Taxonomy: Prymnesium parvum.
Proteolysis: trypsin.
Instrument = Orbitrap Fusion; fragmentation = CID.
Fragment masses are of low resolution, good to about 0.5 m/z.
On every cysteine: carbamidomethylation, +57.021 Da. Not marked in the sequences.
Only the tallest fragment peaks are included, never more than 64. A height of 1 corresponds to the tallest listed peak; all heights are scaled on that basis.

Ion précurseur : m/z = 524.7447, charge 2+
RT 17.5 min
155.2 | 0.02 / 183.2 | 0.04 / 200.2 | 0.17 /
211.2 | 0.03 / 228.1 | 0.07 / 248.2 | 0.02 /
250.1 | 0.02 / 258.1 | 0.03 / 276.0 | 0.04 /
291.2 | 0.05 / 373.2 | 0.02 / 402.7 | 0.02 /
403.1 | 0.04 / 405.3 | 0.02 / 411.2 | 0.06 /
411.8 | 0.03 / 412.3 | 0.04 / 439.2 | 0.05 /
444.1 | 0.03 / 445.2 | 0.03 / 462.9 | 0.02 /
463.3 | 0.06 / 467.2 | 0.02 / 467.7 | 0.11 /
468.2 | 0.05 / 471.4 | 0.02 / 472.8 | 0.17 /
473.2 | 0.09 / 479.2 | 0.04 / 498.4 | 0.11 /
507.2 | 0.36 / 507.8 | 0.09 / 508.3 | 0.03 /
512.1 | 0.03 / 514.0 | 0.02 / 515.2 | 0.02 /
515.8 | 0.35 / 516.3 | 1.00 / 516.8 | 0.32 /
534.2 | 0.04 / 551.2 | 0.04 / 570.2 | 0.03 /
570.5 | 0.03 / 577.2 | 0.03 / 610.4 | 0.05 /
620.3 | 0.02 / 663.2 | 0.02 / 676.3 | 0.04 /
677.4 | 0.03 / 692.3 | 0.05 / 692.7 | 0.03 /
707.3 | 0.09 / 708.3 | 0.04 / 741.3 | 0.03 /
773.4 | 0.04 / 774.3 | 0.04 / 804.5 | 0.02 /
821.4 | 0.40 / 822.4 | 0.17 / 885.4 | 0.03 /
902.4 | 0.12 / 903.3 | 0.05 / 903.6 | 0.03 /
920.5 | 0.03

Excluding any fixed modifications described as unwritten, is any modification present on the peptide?
Negative.

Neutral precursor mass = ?
Mass (neutral) 1047.475 Da, computed as (m/z − 1.00728) × 2.

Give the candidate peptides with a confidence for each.
NINHMYEK
Confidence: secure, 99%

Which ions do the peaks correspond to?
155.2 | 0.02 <none> / 183.2 | 0.04 <none> / 200.2 | 0.17 <a2> /
211.2 | 0.03 <b2-NH3> / 228.1 | 0.07 <b2> / 248.2 | 0.02 <none> /
250.1 | 0.02 <none> / 258.1 | 0.03 <y2-H2O> / 276.0 | 0.04 <none> /
291.2 | 0.05 <none> / 373.2 | 0.02 <none> / 402.7 | 0.02 <none> /
403.1 | 0.04 <none> / 405.3 | 0.02 <none> / 411.2 | 0.06 <y6²⁺> /
411.8 | 0.03 <none> / 412.3 | 0.04 <none> / 439.2 | 0.05 <y3> /
444.1 | 0.03 <none> / 445.2 | 0.03 <none> / 462.9 | 0.02 <none> /
463.3 | 0.06 <none> / 467.2 | 0.02 <none> / 467.7 | 0.11 <y7²⁺> /
468.2 | 0.05 <none> / 471.4 | 0.02 <none> / 472.8 | 0.17 <none> /
473.2 | 0.09 <none> / 479.2 | 0.04 <b4> / 498.4 | 0.11 <none> /
507.2 | 0.36 <none> / 507.8 | 0.09 <none> / 508.3 | 0.03 <none> /
512.1 | 0.03 <none> / 514.0 | 0.02 <none> / 515.2 | 0.02 <none> /
515.8 | 0.35 <parent-H2O²⁺> / 516.3 | 1.00 <none> / 516.8 | 0.32 <none> /
534.2 | 0.04 <none> / 551.2 | 0.04 <none> / 570.2 | 0.03 <y4> /
570.5 | 0.03 <none> / 577.2 | 0.03 <none> / 610.4 | 0.05 <b5> /
620.3 | 0.02 <none> / 663.2 | 0.02 <none> / 676.3 | 0.04 <none> /
677.4 | 0.03 <none> / 692.3 | 0.05 <none> / 692.7 | 0.03 <none> /
707.3 | 0.09 <y5> / 708.3 | 0.04 <y5 M+1> / 741.3 | 0.03 <none> /
773.4 | 0.04 <b6> / 774.3 | 0.04 <none> / 804.5 | 0.02 <none> /
821.4 | 0.40 <y6> / 822.4 | 0.17 <y6 M+1> / 885.4 | 0.03 <b7-NH3> /
902.4 | 0.12 <b7> / 903.3 | 0.05 <b7 M+1> / 903.6 | 0.03 <none> /
920.5 | 0.03 <none>